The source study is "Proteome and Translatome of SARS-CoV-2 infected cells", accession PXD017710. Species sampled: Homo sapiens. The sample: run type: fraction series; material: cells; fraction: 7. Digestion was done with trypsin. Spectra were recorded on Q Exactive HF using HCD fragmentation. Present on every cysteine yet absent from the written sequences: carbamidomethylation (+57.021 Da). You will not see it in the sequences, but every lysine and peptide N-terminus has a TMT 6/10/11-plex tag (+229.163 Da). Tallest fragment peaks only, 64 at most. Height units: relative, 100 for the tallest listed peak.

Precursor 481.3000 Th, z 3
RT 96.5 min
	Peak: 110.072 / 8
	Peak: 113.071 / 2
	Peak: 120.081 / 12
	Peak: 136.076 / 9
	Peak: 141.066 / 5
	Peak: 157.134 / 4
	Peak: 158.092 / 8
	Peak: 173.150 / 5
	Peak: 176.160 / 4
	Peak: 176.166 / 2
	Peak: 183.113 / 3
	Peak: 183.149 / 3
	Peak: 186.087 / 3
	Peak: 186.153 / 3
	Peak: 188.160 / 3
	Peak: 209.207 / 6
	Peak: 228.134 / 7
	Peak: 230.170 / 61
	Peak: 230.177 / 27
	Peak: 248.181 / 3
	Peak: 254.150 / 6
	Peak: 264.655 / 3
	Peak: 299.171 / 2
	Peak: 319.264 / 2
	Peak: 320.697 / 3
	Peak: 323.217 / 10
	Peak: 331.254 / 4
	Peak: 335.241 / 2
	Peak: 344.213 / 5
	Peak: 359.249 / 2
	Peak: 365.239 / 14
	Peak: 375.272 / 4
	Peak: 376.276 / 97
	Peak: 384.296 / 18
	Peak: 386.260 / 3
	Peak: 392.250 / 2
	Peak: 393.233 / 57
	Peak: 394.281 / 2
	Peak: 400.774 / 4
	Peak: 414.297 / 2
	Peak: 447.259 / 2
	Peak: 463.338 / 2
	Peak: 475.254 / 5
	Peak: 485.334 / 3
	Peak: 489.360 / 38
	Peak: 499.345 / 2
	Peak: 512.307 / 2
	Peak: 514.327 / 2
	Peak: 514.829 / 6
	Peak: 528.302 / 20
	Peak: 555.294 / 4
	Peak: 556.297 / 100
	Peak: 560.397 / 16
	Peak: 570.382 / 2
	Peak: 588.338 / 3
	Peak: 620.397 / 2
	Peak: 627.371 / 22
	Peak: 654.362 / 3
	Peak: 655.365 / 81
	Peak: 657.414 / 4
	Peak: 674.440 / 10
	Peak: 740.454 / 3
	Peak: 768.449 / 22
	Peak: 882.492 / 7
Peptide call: YYVLNALK
Probability correct: 0.99
Matched intensity: 75% | Source protein: Pre-mRNA-processing-splicing factor 8 (PRPF8, Q6P2Q9) | Organism: Homo sapiens | Residues the ladder does not order: none
Annotated peaks: y1 376.276, y2 489.360, y3 560.397, y4 674.440, b1 393.233, b2 556.297, b3 655.365, b4 768.449, b5 882.492, y1-17 359.249, y4-17 657.414, a1 365.239, a2 528.302, a3 627.371, a4 740.454, NA-28 internal 158.092, NA internal 186.087, LN internal 228.134, LNA internal 299.171, imm(Y) 136.076, whole tag 230.170